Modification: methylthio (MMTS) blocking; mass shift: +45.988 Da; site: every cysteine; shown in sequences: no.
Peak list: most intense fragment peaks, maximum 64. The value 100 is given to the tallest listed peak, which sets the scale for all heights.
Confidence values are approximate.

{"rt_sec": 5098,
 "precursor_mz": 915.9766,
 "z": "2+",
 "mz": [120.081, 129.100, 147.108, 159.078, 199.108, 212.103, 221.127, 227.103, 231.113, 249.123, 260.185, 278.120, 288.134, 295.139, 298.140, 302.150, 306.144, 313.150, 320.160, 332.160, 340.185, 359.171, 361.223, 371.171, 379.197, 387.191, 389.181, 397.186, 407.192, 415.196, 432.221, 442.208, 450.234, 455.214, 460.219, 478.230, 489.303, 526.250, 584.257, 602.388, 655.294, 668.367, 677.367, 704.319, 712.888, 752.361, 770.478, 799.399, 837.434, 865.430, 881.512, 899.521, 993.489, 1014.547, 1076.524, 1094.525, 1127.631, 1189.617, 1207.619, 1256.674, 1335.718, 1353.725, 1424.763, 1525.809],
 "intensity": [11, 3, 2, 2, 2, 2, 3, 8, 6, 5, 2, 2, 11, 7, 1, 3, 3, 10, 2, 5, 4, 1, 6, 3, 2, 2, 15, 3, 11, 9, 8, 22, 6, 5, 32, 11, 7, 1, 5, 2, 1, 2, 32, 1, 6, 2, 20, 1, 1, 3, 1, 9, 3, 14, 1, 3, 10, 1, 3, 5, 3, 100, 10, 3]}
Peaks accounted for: 120.081 -> imm F, 159.078 -> b2+, 199.108 -> internal PE-CO, 221.127 -> internal TF-CO, 227.103 -> internal PE, 231.113 -> internal TF-H2O, 249.123 -> internal TF, 288.134 -> b3-H2O+, 298.140 -> internal APE, 302.150 -> internal FTA-H2O, 306.144 -> b3+, 320.160 -> internal FTA, 340.185 -> internal PEL, 379.197 -> a4+, 389.181 -> b4-H2O+, 407.192 -> b4+, 450.234 -> a5+, 455.214 -> internal PELD, 460.219 -> b5-H2O+, 478.230 -> b5+, 489.303 -> y4+, 584.257 -> internal PELDE, 602.388 -> y5+, 668.367 -> y12-H2O++, 677.367 -> y12++, 704.319 -> b7+, 712.888 -> y13++, 770.478 -> y7+, 799.399 -> b8-H2O+, 881.512 -> y8-H2O+, 899.521 -> y8+, 1014.547 -> y9+, 1127.631 -> y10+, 1256.674 -> y11+, 1335.718 -> y12-H2O+, 1353.725 -> y12+, 1424.763 -> y13+, 1525.809 -> y14+
ID: GTFTAPELDEPAIQTIK
Estimated probability: 0.99
Mods: none
Theoretical neutral mass: 1829.9411 Da
Explained intensity: 78%
Backbone bonds with an ion: 11 of 16
Order not fixed by the main ion series: G1-T2, P11-A12, Q14-K17

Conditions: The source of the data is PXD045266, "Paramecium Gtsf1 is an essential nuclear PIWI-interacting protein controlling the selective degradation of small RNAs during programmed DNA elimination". The sample analysed here came from Paramecium triaurelia. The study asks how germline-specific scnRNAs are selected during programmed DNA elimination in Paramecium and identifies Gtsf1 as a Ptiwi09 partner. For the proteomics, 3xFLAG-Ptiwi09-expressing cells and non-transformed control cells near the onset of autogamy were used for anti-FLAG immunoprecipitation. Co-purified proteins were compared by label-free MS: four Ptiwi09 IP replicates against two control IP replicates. Enzymatic digestion was performed using trypsin. Measured on LTQ Orbitrap Elite.